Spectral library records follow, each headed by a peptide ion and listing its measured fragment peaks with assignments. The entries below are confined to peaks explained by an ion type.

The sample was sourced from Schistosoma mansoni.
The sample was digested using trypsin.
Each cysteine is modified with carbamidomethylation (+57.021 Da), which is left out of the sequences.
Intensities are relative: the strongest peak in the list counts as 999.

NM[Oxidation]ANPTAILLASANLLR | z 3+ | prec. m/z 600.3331
mass:157.133; RelativeIntensity:75; ann:internal AI-CO
mass:175.119; RelativeIntensity:286; ann:y1
mass:185.128; RelativeIntensity:55; ann:internal AI
mass:199.180; RelativeIntensity:104; ann:internal IL-CO
mass:200.139; RelativeIntensity:37; ann:internal NL-CO
mass:227.175; RelativeIntensity:84; ann:internal IL
mass:228.134; RelativeIntensity:41; ann:internal NL
mass:262.085; RelativeIntensity:110; ann:b2
mass:270.144; RelativeIntensity:40; ann:internal PTA
mass:271.176; RelativeIntensity:50; ann:y2-NH3
mass:273.119; RelativeIntensity:52; ann:internal SAN
mass:288.203; RelativeIntensity:104; ann:y2
mass:299.171; RelativeIntensity:40; ann:internal ANL
mass:333.122; RelativeIntensity:74; ann:b3
mass:344.155; RelativeIntensity:35; ann:internal ASAN
mass:383.227; RelativeIntensity:30; ann:internal PTAI
mass:386.201; RelativeIntensity:67; ann:internal SANL
mass:447.165; RelativeIntensity:173; ann:b4
mass:498.303; RelativeIntensity:34; ann:y4-NH3
mass:515.332; RelativeIntensity:132; ann:y4
mass:586.368; RelativeIntensity:211; ann:y5
mass:627.254; RelativeIntensity:399; ann:b6-H2O
mass:673.396; RelativeIntensity:656; ann:y6
mass:698.288; RelativeIntensity:278; ann:b7-H2O
mass:699.274; RelativeIntensity:138; ann:b7-NH3
mass:716.302; RelativeIntensity:431; ann:b7
mass:726.427; RelativeIntensity:52; ann:y7-H2O
mass:744.436; RelativeIntensity:999; ann:y7
mass:765.390; RelativeIntensity:39; ann:b8-CH4SO
mass:812.361; RelativeIntensity:112; ann:b8-NH3
mass:829.386; RelativeIntensity:337; ann:b8
mass:840.500; RelativeIntensity:36; ann:y8-NH3
mass:857.520; RelativeIntensity:563; ann:y8
mass:925.447; RelativeIntensity:32; ann:b9-NH3
mass:942.469; RelativeIntensity:63; ann:b9
mass:970.608; RelativeIntensity:219; ann:y9
Estimated probability: 99%